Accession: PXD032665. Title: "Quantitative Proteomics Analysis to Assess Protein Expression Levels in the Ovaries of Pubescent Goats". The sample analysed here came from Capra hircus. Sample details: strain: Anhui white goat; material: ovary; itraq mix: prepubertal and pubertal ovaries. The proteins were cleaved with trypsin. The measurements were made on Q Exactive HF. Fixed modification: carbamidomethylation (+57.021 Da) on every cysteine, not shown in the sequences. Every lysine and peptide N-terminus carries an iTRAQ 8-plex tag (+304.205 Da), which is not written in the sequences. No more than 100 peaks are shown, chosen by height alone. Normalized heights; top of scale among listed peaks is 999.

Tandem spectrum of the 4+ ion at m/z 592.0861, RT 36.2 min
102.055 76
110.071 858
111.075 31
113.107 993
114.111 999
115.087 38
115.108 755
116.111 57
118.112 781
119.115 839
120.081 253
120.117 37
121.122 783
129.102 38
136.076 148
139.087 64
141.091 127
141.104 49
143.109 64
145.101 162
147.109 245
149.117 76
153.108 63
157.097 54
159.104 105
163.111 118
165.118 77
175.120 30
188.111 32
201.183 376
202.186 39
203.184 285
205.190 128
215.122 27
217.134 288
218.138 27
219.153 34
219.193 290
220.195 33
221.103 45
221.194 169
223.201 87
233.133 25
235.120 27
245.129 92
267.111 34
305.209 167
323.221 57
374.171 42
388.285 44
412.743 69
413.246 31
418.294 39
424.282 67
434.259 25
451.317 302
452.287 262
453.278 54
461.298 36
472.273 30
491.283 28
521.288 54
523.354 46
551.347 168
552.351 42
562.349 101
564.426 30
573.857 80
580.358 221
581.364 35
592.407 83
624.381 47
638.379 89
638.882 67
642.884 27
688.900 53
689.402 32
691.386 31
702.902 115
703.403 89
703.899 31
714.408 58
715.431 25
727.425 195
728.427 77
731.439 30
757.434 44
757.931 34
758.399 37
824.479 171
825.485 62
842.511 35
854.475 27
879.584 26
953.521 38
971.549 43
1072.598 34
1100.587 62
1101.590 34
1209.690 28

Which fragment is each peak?
102.055 [imm E]; 110.071 [imm H]; 111.075 [imm H isotope]; 113.107 [reporter ion]; 114.111 [reporter ion]; 115.108 [reporter ion]; 116.111 [reporter ion]; 118.112 [reporter ion]; 119.115 [reporter ion]; 120.117 [reporter ion]; 121.122 [reporter ion]; 136.076 [imm Y]; 305.209 [whole tag]; 374.171 [int(PFE)]; 412.743 [y4²⁺]; 413.246 [y4²⁺ isotope]; 424.282 [a1]; 451.317 [y1]; 472.273 [y5-H2O²⁺]; 523.354 [a2]; 551.347 [b2]; 552.351 [b2 isotope]; 562.349 [y2-H2O]; 573.857 [b4²⁺]; 580.358 [y2]; 581.364 [y2 isotope]; 638.379 [b5²⁺]; 638.882 [b5²⁺ isotope]; 691.386 [int(KEE)]; 702.902 [b6²⁺]; 703.403 [b6²⁺ isotope]; 703.899 [b6²⁺ 2nd isotope]; 714.408 [b3]; 727.425 [y3]; 728.427 [y3 isotope]; 824.479 [y4]; 825.485 [y4 isotope]

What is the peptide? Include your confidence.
{"FVYKEEHPFEK": "99%"}

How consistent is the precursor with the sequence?
The calculated m/z comes out at 592.0884, for an error of -3.9 ppm.

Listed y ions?
y1, y2, y3 and y4.